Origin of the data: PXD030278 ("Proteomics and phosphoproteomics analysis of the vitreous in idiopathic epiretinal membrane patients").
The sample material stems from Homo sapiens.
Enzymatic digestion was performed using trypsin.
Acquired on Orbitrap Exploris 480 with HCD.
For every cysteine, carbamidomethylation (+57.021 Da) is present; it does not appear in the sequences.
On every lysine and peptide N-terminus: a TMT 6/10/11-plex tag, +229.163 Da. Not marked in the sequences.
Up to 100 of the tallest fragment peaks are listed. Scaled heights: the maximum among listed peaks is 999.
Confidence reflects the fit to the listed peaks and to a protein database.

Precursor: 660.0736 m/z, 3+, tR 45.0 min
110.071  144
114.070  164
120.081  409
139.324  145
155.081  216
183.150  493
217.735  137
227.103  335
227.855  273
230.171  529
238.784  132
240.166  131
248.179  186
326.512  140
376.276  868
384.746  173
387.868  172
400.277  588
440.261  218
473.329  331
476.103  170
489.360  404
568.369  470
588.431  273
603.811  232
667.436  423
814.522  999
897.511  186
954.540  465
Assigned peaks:
internal-GP	155.081
internal-PE	227.103
intact tag	230.171
y1	376.276
b2	400.277
y2	489.360
b4	568.369
y3	588.431
b5	667.436
y5	814.522
b7	897.511
b8	954.540
Best hit: AVPAVTEGPIPEVLK [99%]
Modifications: only the fixed ones
Formula: C86[13C]8H158N18[15N]2O25
Theoretical neutral mass: 1977.1916 Da
Matched intensity: 61%
Source protein: Cathepsin D (CTSD, P07339)
Taxon: Homo sapiens
Cleavage: one end was not made by the enzyme
Residues the ladder does not order: A1-V2, P3-A4, T6-E7, P9-I10, P11-E12